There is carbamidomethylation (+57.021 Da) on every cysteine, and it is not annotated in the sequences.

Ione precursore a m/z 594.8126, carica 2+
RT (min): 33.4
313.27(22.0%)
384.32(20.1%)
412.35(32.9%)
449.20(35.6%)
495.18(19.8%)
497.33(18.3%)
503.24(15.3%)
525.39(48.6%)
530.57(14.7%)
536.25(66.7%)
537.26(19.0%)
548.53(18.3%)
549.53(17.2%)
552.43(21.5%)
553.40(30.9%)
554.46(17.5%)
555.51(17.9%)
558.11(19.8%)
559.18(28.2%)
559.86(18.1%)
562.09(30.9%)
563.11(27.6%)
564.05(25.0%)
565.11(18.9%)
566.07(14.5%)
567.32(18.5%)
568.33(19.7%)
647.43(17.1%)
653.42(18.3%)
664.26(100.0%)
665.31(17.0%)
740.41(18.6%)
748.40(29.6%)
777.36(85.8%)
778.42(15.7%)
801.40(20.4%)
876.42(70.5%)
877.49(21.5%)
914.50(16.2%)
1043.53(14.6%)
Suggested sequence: GAAIVLQSNCR, 0.99
PTMs: only the fixed ones | Chemical formula: C48H85N17O16S | Monoisotopic mass: 1187.6081 Da | Mass error: +2.1 ppm | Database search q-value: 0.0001 | Measured neutral mass: 1187.611 Da
Peak annotations:
313.27 → b4
384.32 → a5
412.35 → b5
449.20 → y3
495.18 → y8++
497.33 → a6
525.39 → b6
536.25 → y4
537.26 → y4 M+1
653.42 → b7
664.26 → y5
665.31 → y5 M+1
740.41 → b8
777.36 → y6
778.42 → y6 M+1
876.42 → y7
877.49 → y7 M+1
1043.53 → y9-NH3

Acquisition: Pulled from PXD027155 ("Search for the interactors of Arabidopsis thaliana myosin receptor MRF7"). The sample under study is from Arabidopsis thaliana. Conditions of this sample: strain: Col-0; material: whole seedlings; genotype: overexpression of GFP-MRF7; treatment: GFP-Trap pull-down; time: 2 weeks; medium: half-strength MS agar; extract: GFP-Trap co-immunoprecipitate, in-gel trypsin digest. Digestion was done with trypsin. Spectra from LTQ Orbitrap Velos, fragmentation method CID. The fragment scans are low resolution (about ±0.5 m/z).